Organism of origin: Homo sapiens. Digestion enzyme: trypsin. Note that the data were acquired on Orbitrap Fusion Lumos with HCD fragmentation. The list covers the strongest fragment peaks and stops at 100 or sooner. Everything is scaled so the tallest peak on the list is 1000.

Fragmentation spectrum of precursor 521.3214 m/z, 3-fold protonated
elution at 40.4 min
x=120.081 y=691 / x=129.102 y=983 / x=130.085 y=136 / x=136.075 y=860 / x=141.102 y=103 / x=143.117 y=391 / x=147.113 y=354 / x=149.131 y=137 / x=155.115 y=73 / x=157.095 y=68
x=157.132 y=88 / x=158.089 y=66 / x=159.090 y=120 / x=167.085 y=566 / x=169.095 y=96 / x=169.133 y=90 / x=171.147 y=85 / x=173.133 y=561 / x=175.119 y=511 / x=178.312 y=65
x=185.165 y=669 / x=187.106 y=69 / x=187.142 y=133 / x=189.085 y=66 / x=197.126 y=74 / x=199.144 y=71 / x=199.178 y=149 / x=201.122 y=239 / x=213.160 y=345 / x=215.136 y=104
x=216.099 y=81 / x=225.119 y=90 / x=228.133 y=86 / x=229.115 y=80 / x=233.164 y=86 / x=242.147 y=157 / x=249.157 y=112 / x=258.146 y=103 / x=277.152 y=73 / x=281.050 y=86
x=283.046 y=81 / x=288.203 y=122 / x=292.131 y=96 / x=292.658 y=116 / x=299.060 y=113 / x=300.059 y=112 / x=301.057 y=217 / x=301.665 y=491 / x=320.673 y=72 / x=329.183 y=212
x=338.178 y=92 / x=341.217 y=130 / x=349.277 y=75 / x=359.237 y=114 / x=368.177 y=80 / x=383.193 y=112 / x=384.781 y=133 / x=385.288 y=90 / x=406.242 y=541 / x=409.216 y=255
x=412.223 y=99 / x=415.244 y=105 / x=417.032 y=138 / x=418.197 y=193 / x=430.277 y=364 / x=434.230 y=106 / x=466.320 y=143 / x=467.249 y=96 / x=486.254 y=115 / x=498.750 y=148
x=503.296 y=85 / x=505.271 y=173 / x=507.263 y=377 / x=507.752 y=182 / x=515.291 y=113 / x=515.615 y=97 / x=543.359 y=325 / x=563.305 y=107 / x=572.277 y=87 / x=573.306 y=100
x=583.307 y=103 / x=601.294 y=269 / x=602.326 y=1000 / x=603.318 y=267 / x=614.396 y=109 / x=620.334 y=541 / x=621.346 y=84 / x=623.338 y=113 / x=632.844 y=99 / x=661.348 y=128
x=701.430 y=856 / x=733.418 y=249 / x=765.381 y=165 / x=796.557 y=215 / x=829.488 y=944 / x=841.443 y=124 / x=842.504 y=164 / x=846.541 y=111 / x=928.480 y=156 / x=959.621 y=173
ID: KLKLSILYPATTGR isolated at M+1
Confidence: medium, 70%
Precursor neutral mass: 1560.942 Da (M+1 peak)
Ions assigned:
m/z 602.326: y(6)+
m/z 136.075: immonium Y
m/z 175.119: y(1)+
m/z 301.665: y(6)++
m/z 796.557: b(7)+
m/z 505.271: y(5)+
m/z 959.621: b(8)+
m/z 765.381: y(7)+
m/z 292.658: y(6)-H2O++
m/z 383.193: y(7)++
m/z 434.230: y(4)+
m/z 158.089: y(1)-NH3+